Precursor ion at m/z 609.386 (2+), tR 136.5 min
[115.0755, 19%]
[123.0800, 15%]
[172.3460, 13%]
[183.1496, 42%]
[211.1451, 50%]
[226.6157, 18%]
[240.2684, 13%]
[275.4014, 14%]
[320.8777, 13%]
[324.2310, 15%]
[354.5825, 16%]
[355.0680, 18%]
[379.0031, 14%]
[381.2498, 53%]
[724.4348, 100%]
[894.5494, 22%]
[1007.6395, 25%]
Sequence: [Delta:H(2)C(2)]-LALGIPLPELR [low]
Ions assigned:
  183.1496 a2
  211.1451 b2
  324.2310 b3
  381.2498 b4
  724.4348 y6
  894.5494 y8
  1007.6395 y9

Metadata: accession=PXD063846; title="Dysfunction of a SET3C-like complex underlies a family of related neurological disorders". Biological source: Mus musculus. Conditions of this sample: strain: Flp-In T-REx 293; material: cells; genotype: TBLR1 knockout; treatment: bait: wild-type TBLR1-mCherry. For digestion, trypsin was used. Fragmentation type: HCD.